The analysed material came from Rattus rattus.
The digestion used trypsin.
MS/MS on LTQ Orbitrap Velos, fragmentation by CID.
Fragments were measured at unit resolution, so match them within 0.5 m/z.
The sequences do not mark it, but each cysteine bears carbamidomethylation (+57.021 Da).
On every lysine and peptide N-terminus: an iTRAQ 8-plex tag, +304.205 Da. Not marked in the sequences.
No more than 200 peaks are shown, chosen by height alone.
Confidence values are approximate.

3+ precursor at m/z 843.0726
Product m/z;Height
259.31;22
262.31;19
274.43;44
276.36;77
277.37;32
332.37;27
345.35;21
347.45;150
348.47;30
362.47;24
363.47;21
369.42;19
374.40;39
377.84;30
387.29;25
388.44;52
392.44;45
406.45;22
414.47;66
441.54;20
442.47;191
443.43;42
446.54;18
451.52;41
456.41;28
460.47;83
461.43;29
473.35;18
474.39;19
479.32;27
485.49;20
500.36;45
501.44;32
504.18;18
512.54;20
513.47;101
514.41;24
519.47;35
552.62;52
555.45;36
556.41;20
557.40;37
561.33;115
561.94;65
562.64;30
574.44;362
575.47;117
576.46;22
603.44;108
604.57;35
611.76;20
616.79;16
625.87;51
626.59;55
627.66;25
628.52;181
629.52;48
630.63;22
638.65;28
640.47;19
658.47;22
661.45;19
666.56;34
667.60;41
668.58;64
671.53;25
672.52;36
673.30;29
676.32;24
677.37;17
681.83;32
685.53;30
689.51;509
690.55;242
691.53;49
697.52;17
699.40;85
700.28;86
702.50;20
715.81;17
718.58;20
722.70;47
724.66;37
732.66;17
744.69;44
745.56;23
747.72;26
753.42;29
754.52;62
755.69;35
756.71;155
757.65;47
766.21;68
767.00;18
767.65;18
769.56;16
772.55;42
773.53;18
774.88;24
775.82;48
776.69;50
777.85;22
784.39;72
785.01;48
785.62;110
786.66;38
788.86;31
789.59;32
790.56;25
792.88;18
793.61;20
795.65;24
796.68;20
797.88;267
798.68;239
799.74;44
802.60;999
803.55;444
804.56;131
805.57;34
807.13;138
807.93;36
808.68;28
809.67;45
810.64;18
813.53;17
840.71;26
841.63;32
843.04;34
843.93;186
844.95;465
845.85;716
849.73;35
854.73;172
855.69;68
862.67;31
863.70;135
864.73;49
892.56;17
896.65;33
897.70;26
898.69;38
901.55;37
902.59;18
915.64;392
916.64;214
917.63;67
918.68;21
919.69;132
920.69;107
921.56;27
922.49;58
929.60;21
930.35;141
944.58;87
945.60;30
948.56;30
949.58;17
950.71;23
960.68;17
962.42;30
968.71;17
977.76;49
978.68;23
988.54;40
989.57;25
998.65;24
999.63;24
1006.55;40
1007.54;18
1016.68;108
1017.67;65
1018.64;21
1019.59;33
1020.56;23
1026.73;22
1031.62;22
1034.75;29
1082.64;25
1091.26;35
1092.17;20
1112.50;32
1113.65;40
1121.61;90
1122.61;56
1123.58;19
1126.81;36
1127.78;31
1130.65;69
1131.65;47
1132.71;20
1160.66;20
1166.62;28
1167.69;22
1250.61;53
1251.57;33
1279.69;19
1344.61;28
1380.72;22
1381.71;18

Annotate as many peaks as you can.
276.36 y_2; 347.45 y_3; 460.47 y_4; 574.44 y_5; 689.51 y_6; 802.60 y_7; 915.64 y_8; 1016.68 y_9; 442.47 b_1; 513.47 b_2; 628.52 b_3; 685.53 b_4; 772.55 b_5; 919.69 b_6; 1006.55 b_7; 1121.61 b_8; 561.33 b_8++; 699.40 b_10++; 756.71 b_11++; 807.13 b_12++; 863.70 b_13++; 785.62 y_7-NH3; 854.73 b_13-H2O++; 414.47 a_1; 461.43 y_4 isotope; 514.41 b_2 isotope; 575.47 y_5 isotope; 629.52 b_3 isotope; 690.55 y_6 isotope; 773.53 b_5 isotope; 786.66 y_7-NH3 isotope; 803.55 y_7 isotope; 916.64 y_8 isotope; 1007.54 b_7 isotope; 1017.67 y_9 isotope; 1122.61 b_8 isotope

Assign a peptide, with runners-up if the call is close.
HADGSFSDEM[Oxidation]NTILDNLATR (prob. 99%)

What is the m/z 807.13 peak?
At m/z 807.13: b_12++, corresponding to the first 12 residues (HADGSFSDEMNT), charge 2+.

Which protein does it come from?
Pro-glucagon (Gcg, P06883, Rattus norvegicus), residues 146 to 165.